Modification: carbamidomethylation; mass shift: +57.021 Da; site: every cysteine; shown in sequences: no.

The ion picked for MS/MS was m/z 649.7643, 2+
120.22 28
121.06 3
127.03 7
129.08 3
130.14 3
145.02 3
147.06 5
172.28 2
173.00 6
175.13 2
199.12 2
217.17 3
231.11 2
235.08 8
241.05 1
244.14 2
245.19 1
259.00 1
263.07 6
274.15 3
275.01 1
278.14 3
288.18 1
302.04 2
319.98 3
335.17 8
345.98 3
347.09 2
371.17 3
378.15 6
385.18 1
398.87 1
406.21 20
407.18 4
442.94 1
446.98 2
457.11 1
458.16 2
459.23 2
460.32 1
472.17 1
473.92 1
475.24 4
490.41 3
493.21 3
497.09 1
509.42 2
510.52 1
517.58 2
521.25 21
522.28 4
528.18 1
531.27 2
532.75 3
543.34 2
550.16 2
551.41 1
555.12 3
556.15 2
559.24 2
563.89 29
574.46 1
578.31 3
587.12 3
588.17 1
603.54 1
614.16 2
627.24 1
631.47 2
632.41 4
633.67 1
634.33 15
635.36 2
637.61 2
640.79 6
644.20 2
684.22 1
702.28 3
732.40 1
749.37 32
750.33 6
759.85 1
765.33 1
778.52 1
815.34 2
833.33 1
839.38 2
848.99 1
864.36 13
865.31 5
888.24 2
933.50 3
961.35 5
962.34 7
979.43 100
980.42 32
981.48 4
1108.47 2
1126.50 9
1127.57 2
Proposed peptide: GDFN[Deamidated]DDIDAGMK
Reliability: strong
Modifications: deamidation on N4 | Chemical formula: C53H79N13O23S | Calculated monoisotopic mass: 1297.5132 Da | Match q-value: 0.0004
Peak identities: 120.22 immonium F, 129.08 y1-18, 145.02 a2, 147.06 y1, 173.00 b2, 278.14 y2, 319.98 b3, 335.17 y3, 406.21 y4, 490.41 y9^2, 521.25 y5, 550.16 b5, 563.89 y10^2, 634.33 y6, 635.36 y6 13C, 640.79 precursor-18^2, 749.37 y7, 864.36 y8, 961.35 y9-18, 962.34 y9-17, 979.43 y9, 980.42 y9 13C, 1108.47 y10-18, 1126.50 y10, 1127.57 y10 13C

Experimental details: The proteins underwent trypsin digestion. Spectra were acquired by HCD fragmentation; the instrument was Orbitrap Fusion. Fragment m/z values are accurate only to about 0.5.